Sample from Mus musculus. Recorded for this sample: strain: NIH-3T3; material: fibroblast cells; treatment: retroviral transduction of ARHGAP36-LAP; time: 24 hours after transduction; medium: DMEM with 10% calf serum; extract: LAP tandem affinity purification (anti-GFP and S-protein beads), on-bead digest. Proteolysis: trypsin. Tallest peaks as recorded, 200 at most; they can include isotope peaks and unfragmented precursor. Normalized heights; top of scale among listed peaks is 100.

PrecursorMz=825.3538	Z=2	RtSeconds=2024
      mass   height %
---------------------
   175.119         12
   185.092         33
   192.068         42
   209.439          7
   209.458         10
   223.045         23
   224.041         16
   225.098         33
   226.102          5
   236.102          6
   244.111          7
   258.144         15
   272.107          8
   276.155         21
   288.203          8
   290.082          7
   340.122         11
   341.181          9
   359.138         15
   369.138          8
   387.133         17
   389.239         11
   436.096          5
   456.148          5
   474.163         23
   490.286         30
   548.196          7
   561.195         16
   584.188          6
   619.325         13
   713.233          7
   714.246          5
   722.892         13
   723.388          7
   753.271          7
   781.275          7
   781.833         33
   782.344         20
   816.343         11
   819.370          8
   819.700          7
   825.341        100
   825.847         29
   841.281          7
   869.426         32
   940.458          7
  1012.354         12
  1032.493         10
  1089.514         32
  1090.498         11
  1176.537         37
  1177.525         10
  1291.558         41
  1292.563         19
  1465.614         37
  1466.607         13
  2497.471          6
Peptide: SPC[Propionamide]DSGYSYETIEK - high, 99%
Explained intensity: 52%
Bond coverage: 11 of 13
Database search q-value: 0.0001
Source protein: Microtubule-associated protein 1B (Map1b, P14873)
Location: 1911-1924
Order not fixed by the main ion series: S8-Y9, E13-K14
Interpreted peaks: 276.16 is y2 | 389.24 is y3 | 490.29 is y4 | 619.33 is y5 | 869.43 is y7 | 1032.49 is y8 | 1089.51 is y9 | 1176.54 is y10 | 1291.56 is y11 | 1465.61 is y12 | 781.83 is y13^2 | 185.09 is b2 | 359.14 is b3 | 474.16 is b4 | 561.20 is b5 | 781.28 is b7 | 258.14 is y2-H2O | 456.15 is b4-H2O | 816.34 is p-H2O^2 | 244.11 is int. PC[Propionamide]-CO | 272.11 is int. PC[Propionamide] | 290.08 is int. C[Propionamide]D | 387.13 is int. PC[Propionamide]D | 1292.56 is y11 13C | 1466.61 is y12 13C